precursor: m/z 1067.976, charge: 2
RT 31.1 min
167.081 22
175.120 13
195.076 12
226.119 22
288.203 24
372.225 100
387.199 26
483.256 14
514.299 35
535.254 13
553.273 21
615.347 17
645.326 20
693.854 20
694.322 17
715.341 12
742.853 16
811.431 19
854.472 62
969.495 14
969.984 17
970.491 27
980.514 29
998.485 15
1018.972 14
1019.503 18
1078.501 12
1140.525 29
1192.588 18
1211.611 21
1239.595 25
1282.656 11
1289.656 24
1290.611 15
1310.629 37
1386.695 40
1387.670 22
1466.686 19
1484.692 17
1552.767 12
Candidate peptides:
  GNKSPS(ph)PPPDGS(ph)PAATPEIR - medium
  GNKS(ph)PSPPPDGS(ph)PAATPEIR - very low
Same sequence; the site is what is uncertain.
From protein: Myc box-dependent-interacting protein 1 (Bin1, O08539)
Neutral mass: 2133.937 Da
Annotation (best match): y1 175.120, y2 288.203, b4 387.199, y4 514.299, b6-H3PO4 553.273, y5 615.347, y13-H3PO4^2 645.326, y14-H3PO4^2 693.854, y13^2 694.322, y14^2 742.853, y8 854.472, y10-H3PO4 980.514, prec-H3PO4^2 1018.972, y10 1078.501, y12-H3PO4 1192.588, y13-H3PO4 1289.656, y14-H3PO4 1386.695, y14-H2O 1466.686, y14 1484.692

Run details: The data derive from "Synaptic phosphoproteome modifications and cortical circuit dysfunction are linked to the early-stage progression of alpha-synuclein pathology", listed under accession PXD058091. In terms of species, the sample is from Mus musculus. Sample conditions: strain: C57; material: sensorimotor cortex homogenate; treatment: monomeric alpha-synuclein (control); time: 3 months post-injection; extract: phosphopeptide enrichment (PolyMAC). For digestion, trypsin was used. Spectra were recorded on Orbitrap Fusion Lumos using HCD fragmentation.